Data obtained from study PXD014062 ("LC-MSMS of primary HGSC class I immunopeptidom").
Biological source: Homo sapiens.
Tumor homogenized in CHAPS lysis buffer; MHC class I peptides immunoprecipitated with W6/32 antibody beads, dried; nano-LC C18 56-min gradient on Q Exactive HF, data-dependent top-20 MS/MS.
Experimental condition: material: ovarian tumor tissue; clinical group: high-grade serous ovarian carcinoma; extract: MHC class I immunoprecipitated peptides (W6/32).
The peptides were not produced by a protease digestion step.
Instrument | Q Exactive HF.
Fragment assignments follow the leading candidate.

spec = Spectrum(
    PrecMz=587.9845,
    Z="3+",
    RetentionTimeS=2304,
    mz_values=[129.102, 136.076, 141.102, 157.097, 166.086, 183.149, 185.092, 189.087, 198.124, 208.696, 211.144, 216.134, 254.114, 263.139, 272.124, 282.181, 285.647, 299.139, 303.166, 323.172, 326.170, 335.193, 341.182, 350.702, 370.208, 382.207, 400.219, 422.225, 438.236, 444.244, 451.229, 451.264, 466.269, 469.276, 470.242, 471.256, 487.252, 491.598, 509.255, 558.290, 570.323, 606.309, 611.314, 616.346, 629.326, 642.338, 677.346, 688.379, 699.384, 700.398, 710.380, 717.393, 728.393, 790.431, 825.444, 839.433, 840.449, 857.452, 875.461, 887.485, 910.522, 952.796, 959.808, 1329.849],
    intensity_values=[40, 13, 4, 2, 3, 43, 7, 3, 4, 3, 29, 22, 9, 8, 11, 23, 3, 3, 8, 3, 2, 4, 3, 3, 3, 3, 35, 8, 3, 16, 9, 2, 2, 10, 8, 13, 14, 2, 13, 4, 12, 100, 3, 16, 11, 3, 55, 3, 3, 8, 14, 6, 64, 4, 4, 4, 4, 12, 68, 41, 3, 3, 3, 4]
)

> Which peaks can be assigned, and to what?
{"335.193": "y3", "422.225": "y4", "509.255": "y5", "606.309": "y6", "677.346": "y7", "790.431": "y8", "887.485": "y9", "444.244": "y9^2", "629.326": "b7", "728.393": "b8", "875.461": "b9", "438.236": "b9^2", "189.087": "y2-18", "370.208": "b4-18", "263.139": "b6-17^2", "611.314": "b7-18", "710.380": "b8-18", "857.452": "b9-18", "700.398": "a8", "157.097": "int(PS-28)", "183.149": "int(PL-28)", "185.092": "int(PS)", "198.124": "int(SK-18)", "211.144": "int(PL)", "216.134": "int(SK)", "254.114": "int(PSS-18)", "272.124": "int(PSS)", "282.181": "int(PLA)", "303.166": "int(SSK)", "341.182": "int(GPSV)", "400.219": "int(PSSK)", "466.269": "int(PLAPS)", "487.252": "int(PSSKS)"}

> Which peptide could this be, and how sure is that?
ASTKGPSVFPLAPSSKST - 0.99

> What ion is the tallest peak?
The signal at m/z 606.309 is annotated y6: the last 6 residues (PSSKST), charge 1+.

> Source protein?
Immunoglobulin gamma-1 heavy chain (P0DOX5), residues 120 to 137 (other genes whose proteins hold it: 1).

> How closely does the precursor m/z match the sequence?
Calc. m/z 587.9842, error +0.5 ppm.